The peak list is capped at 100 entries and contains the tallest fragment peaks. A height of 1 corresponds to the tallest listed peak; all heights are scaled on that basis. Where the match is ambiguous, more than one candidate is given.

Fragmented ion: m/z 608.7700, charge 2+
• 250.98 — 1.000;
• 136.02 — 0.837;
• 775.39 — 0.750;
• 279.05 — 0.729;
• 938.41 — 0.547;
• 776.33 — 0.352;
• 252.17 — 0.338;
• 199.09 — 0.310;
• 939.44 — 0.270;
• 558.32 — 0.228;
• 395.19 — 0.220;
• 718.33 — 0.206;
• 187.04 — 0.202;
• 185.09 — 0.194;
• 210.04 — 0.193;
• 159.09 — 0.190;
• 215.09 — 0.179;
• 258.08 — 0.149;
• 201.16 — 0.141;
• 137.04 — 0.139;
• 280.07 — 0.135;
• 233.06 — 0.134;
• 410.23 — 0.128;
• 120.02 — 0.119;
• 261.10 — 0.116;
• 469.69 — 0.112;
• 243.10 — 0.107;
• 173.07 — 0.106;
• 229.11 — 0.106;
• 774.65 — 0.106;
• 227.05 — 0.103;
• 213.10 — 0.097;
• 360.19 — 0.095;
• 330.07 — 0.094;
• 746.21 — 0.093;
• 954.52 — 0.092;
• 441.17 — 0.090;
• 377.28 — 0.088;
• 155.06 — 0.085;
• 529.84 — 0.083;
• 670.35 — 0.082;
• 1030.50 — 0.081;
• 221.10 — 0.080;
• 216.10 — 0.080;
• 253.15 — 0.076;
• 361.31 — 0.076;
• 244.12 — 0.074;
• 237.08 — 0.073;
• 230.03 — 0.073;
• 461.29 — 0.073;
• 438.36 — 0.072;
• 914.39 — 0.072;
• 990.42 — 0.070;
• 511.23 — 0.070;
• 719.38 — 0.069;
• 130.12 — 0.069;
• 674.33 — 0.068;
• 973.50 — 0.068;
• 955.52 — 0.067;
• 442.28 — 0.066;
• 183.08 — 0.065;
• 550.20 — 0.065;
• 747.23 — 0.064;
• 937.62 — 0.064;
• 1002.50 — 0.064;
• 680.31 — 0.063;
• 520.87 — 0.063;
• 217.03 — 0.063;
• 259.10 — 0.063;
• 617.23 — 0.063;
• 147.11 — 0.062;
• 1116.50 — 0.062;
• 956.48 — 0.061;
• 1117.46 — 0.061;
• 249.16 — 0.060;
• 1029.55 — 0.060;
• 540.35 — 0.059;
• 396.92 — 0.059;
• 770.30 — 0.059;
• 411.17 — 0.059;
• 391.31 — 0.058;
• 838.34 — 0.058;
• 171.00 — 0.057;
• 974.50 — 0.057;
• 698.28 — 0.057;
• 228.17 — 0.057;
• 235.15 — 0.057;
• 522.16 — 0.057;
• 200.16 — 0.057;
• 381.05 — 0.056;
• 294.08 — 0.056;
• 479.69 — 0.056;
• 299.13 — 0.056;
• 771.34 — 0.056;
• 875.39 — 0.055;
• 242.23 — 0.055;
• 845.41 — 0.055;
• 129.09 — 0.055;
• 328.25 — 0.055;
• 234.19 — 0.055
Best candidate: DYYGC[Carbamidomethyl]YPLR[Label:13C(6)15N(4)]
Probability correct: 99%
Modified residues: carbamidomethylation on C5 and a heavy SILAC label on R9; Molecular formula: C49[13C]6H75N9[15N]4O16S; Error: -0.3 ppm; Explained intensity: 44%; Backbone bonds with an ion: 6 of 8; Measured neutral mass: 1215.525 Da
Fragment annotation:
136.02	imm. Y
185.09	y1
250.98	a2
261.10	b2-H2O
279.05	b2
377.28	y3-H2O
395.19	y3
469.69	y7²⁺
558.32	y4
718.33	y5
719.38	y5 13C
775.39	y6
776.33	y6 13C
938.41	y7
939.44	y7 13C

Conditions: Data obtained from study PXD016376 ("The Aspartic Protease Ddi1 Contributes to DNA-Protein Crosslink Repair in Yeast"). Sample organism: Saccharomyces cerevisiae. Cleaved with trypsin. Fragmentation: HCD; instrument: Orbitrap Fusion. Low-resolution MS/MS; allow 0.5 m/z on fragment masses.